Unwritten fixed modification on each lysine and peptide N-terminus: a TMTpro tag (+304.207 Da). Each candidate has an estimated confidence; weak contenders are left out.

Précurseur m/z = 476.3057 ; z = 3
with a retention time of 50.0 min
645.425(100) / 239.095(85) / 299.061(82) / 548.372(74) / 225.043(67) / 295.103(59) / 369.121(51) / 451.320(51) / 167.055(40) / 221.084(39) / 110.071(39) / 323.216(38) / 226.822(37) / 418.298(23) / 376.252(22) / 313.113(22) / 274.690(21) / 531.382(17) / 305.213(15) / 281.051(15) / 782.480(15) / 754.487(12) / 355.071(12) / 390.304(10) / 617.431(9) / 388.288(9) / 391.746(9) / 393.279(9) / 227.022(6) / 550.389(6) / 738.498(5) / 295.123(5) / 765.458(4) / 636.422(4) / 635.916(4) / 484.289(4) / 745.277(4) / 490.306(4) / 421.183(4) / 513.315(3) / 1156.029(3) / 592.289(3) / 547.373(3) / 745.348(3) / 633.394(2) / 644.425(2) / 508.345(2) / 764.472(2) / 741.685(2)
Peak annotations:
y1+ +K: 451.320
y2+ +P: 548.372
y2++: 274.690
y3++ +P: 323.216
b1+ +I: 418.298
b2+ +L: 531.382
b3+ +N: 645.425
b4+ +H: 782.480
b4++: 391.746
b4-H2O+: 764.472
b4-NH3+: 765.458
a1+: 390.304
a3+: 617.431
a4+: 754.487
imm. H: 110.071
whole tag: 305.213
Candidate: ILNHPPK (very high, 99%)
Mods: only the fixed ones | Chemical formula: C54[13C]14H113N13[15N]4O15 | Monoisotopic mass: 1425.8953 Da | Error: -0.0 ppm | Matched intensity: 42%

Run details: The material is from Bdellovibrio bacteriovorus HD100. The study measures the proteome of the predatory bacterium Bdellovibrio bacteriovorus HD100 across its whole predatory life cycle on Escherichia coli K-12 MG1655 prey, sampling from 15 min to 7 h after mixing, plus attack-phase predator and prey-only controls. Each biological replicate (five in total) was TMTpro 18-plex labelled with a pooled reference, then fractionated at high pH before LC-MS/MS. Conditions of this sample: strain: HD100 and K-12 MG1655; material: cell pellet; genotype: wild type; medium: Ca/HEPES buffer. Proteins were digested with trypsin. Source instrument: Orbitrap Fusion Lumos.